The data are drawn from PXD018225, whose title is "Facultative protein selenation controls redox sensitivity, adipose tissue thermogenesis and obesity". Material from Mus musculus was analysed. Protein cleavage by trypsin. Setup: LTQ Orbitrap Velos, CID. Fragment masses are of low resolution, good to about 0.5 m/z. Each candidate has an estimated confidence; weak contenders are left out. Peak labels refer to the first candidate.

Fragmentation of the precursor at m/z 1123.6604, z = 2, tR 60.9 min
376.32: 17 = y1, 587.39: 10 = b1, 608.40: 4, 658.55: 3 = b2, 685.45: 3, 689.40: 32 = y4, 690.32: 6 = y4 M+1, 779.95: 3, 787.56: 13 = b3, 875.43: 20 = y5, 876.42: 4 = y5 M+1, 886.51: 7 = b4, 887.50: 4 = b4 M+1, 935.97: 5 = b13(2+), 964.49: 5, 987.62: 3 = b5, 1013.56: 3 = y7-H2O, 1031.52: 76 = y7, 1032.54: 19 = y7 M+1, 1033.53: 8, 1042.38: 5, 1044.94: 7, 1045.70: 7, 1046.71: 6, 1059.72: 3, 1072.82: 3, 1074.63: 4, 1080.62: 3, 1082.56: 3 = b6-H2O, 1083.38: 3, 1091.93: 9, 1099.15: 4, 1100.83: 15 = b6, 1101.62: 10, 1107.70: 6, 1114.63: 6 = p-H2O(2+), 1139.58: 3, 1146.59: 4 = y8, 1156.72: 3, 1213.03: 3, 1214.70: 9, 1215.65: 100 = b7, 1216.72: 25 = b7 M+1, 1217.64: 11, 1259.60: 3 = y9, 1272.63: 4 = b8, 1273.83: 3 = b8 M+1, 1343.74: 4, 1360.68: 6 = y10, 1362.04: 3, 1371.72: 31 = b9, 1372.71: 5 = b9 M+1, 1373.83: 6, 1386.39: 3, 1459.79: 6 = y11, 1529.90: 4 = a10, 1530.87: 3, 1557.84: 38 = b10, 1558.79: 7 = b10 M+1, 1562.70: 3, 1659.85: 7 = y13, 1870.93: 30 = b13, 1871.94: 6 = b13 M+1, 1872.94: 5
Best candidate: (+229.16)-K(+229.16)AEVTLDGVWPTDK(+229.16)
Estimated confidence: confident, 99%
Mods: a TMT 6/10/11-plex tag on the N-terminus, a TMT 6/10/11-plex tag on K1 and a TMT 6/10/11-plex tag on K14; Molecular formula: C94[13C]12H171N20[15N]3O29; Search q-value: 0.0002; Protein: Nuclear pore complex protein Nup98-Nup96 (Nup98, Q6PFD9); Protein positions: 818-831; Species: Mus musculus; Precursor neutral mass: 2245.306 Da; Order not fixed by the main ion series: P11-D13